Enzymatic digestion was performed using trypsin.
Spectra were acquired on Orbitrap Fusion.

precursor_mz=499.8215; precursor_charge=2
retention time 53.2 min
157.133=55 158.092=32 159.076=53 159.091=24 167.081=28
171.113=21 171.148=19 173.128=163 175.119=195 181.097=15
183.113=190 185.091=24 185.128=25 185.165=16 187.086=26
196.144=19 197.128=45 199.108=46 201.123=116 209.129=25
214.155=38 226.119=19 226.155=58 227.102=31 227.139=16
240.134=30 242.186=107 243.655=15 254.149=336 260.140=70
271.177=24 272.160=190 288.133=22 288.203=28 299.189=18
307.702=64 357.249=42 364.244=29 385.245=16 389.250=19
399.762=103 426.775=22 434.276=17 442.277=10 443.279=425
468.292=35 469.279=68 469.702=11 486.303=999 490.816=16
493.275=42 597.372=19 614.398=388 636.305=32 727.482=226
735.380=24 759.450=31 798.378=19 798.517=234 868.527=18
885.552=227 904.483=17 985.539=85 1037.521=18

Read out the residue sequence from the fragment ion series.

The precursor ion at m/z 499.8215 carries charge 2+, so its neutral mass is 997.628 Da.

Reading from the C-terminal end, the y series starts at water plus a proton (19.018):
y1 175.119: +156.101 = R
y2 288.203: +113.084 = L/I
y3 389.250: +101.047 = T
y4 486.303: +97.053 = P
y5 614.398: +128.095 = K
y6 727.482: +113.084 = L/I
y7 798.517: +71.035 = A
y8 885.552: +87.035 = S
Step from the last y ion to MH+: 113.08 = L/I

b fragments, read from the N-terminus, starting with one proton (1.007):
b2 201.123: +200.116 = a gap that may be L/I + S, or T + V (this step gives no order)
b3 272.160: +71.037 = A
b4 385.245: +113.085 = L/I

The sequence assigned to this spectrum is ISALKPTLR, and its computed mass is 997.628 Da. Note that the steps do not separate L from I.

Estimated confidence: 0.99
Fragment ions: 486.303 y4, 443.279 y8²⁺, 614.398 y5, 254.149 b3-H2O, 798.517 y7, 885.552 y8, 727.482 y6, 175.119 y1, 272.160 b3, 183.113 b2-H2O, 173.128 a2, 201.123 b2, 242.186 internal LK, 399.762 y7²⁺, 469.279 y4-NH3, 307.702 y5²⁺, 226.155 internal KP, 157.133 internal AL-CO, 159.076 internal SA, 199.108 internal PT, 357.249 a4, 468.292 y4-H2O, 158.092 y1-NH3, 364.244 y6²⁺, 288.203 y2, 185.128 internal AL, 271.177 y2-NH3, 171.113 internal PT-CO, 389.250 y3, 597.372 y5-NH3, 868.527 y8-NH3, 299.189 y5-NH3²⁺, 434.276 y8-H2O²⁺, 385.245 b4, 490.816 precursor-H2O²⁺, 181.097 internal PT-H2O, 243.655 y4²⁺